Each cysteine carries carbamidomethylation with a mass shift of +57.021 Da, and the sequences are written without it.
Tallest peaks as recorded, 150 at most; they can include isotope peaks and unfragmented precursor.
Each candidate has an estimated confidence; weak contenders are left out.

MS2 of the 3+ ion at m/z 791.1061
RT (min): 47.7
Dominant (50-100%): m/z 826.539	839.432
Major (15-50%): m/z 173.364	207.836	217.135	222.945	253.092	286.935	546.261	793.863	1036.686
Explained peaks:
ion	m/z
y8	826.539
y10	1036.686
b2	253.092
b9(2+)	546.261
Best match: DHPDRELIDPFPIPLVIIGSK, toss-up, 60%
Neutral mass: 2370.296 Da

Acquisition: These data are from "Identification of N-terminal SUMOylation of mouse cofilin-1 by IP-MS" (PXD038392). Sample from Mus musculus. Sample details: strain: Neuro-2a; material: cells; time: 24 h post transfection; medium: DMEM high glucose with 10% FBS; extract: anti-cofilin-1 immunoprecipitate, trypsin digest. The digest was prepared with trypsin. MS/MS acquired on Q Exactive HF.